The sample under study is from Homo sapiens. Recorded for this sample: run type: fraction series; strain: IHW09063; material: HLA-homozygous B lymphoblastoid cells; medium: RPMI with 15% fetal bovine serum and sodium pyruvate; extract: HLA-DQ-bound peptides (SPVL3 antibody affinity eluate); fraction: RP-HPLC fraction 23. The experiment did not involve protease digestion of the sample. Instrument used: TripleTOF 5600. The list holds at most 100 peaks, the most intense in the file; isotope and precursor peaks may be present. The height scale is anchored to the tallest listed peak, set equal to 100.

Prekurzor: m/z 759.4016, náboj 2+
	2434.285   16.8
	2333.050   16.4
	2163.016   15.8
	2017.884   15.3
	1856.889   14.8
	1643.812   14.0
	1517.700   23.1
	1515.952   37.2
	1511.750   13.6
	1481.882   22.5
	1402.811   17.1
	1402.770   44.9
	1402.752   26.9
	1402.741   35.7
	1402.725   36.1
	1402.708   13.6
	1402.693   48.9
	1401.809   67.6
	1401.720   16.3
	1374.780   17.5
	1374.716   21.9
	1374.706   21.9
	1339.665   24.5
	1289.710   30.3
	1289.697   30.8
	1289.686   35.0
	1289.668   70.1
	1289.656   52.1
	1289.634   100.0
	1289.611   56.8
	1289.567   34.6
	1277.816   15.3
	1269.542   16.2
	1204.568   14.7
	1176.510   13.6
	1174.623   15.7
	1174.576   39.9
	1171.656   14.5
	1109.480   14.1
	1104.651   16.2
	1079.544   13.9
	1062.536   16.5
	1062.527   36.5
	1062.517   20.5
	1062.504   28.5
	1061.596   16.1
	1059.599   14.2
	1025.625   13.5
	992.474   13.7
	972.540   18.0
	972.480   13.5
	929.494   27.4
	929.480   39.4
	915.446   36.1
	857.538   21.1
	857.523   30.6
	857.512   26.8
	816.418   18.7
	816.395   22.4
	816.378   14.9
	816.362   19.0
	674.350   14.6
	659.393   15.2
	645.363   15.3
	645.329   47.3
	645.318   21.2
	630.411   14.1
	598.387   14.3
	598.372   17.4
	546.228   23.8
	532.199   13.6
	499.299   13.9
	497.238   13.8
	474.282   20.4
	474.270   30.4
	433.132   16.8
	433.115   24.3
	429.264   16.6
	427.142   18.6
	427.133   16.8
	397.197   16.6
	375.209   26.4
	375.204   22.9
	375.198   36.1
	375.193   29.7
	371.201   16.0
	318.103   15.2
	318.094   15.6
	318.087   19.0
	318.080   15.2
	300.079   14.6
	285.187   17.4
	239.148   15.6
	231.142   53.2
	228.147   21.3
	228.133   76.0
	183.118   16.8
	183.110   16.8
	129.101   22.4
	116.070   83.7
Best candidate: LNFVKGVVDSDDLP
Est. probability: 0.99
Close rivals: none
Theoretical neutral mass: 1516.7773 Da; Precursor neutral mass: 1516.789 Da
Ion assignments:
1289.63  b12
116.07  y1
228.13  b2
1402.73  b13
857.52  b8
474.27  b4
546.23  y5
375.20  b3
1374.72  a13
645.32  b12++
972.54  b9
429.26  b8++
1174.62  b11
659.39  b6
1059.60  b10